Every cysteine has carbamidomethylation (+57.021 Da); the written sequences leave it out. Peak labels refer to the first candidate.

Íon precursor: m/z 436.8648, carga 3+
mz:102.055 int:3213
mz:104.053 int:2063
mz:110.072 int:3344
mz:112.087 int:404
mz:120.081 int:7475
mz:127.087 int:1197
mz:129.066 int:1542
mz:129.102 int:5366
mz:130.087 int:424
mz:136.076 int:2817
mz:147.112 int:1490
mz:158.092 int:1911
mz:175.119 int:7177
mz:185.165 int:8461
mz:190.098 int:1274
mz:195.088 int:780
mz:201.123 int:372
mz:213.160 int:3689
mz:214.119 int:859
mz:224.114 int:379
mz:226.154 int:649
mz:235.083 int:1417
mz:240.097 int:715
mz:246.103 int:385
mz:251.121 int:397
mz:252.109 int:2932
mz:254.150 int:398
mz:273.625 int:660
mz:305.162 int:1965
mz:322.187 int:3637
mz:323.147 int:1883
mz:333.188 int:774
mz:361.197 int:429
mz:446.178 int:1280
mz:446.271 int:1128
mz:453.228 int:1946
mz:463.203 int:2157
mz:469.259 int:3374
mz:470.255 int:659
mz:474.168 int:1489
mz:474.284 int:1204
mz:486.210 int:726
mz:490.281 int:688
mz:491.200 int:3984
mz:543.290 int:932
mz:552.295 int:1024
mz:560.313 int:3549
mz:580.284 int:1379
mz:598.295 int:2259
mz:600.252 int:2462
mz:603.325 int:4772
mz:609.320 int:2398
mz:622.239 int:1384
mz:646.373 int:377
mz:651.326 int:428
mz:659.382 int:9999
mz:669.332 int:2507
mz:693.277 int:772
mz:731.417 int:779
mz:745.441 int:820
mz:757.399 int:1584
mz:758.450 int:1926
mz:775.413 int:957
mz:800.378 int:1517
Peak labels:
* 175.119 = y_1 +R
* 322.187 = y_2 +F
* 469.259 = y_3 +F
* 598.295 = y_4 +E
* 669.332 = y_5 +A
* 800.378 = y_6 +M
* 158.092 = y_1-NH3
* 305.162 = y_2-NH3
* 580.284 = y_4-H2O
* 651.326 = y_5-H2O
* 240.097 = b_2-H2O
* 491.200 = b_4-H2O
* 246.103 = b_4-H2O^2+
* 622.239 = b_5-H2O
* 693.277 = b_6-H2O
* 102.055 = a_1
* 104.053 = Imm-M
* 110.072 = Imm-H
* 112.087 = Imm-R-NH3
* 120.081 = Imm-F
Sequences that fit:
* EQNHMAEFFR | 99%
Molecular formula: C57H81N17O17S
Precursor error: +0.7 ppm
Matched intensity: 38%
Bonds covered: 6 of 9
Protein: Xylose isomerase (DPMN_174954, A0A9D4E4B6)
Position in protein: 230-239
Neutral mass: 1307.573 Da

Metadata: The sample was obtained from Dreissena polymorpha. Proteins were subjected to digestion with trypsin. Instrument used: Q Exactive.